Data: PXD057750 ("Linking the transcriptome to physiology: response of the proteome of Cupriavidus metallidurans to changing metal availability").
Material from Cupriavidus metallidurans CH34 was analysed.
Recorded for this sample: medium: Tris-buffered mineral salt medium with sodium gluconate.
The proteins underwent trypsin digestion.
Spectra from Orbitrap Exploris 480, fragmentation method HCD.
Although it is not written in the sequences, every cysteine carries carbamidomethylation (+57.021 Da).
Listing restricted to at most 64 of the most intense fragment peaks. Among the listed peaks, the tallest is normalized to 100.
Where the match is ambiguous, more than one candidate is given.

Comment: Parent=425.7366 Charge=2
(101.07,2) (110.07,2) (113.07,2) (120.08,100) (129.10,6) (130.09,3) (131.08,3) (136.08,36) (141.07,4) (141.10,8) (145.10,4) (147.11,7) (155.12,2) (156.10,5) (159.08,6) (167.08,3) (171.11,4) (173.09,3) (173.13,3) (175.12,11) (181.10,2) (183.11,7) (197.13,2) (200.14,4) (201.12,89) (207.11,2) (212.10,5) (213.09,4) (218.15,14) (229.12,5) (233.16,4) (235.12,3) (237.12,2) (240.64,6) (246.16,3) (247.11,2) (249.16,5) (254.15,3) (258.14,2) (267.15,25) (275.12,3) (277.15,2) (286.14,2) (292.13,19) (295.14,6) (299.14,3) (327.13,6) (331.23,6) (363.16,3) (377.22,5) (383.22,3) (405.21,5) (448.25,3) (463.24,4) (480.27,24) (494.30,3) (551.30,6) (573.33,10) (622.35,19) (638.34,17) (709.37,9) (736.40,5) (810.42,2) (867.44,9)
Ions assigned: 147.11: y(1) +K | 218.15: y(2) +A | 331.23: y(3) +L | 494.30: y(4) +Y | 622.35: y(6) +GA | 229.12: b(2) +DI | 286.14: b(3) +G | 129.10: y(1)-H2O | 130.09: y(1)-NH3 | 200.14: y(2)-H2O | 201.12: a(2) | 258.14: a(3) | 292.13: int(GAY) | 405.21: int(IGAY) | 136.08: Imm-Y
Proposed peptides:
* DIGAYLAK (confidence 0.99)
PTMs: none | Molecular formula: C39H63N9O12 | Precursor mass error: -1.1 ppm | Explained intensity: 38% | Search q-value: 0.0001 | Species: Cupriavidus metallidurans